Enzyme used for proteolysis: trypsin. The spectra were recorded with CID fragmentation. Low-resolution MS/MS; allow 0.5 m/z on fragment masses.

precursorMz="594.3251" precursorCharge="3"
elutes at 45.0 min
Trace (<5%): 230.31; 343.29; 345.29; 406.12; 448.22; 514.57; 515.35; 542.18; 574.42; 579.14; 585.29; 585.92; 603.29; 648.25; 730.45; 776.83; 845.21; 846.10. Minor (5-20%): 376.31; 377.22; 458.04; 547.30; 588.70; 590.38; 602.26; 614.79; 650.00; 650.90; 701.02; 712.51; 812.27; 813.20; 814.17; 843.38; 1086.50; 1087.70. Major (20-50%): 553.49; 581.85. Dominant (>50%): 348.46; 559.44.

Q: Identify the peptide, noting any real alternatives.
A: [TMT6plex]-QEDQLQDYRK[TMT6plex] [near certain]

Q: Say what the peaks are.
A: 376.31 is y1, 348.46 is y3(2+), 590.38 is y7(2+), 712.51 is y9(2+), 602.26 is b3, 730.45 is b4, 843.38 is b5, 1086.50 is b7, 585.29 is b3-17, 574.42 is a3, 603.29 is b3 iso1, 1087.70 is b7 iso1

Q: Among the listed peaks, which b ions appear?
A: b3, b4, b5 and b7.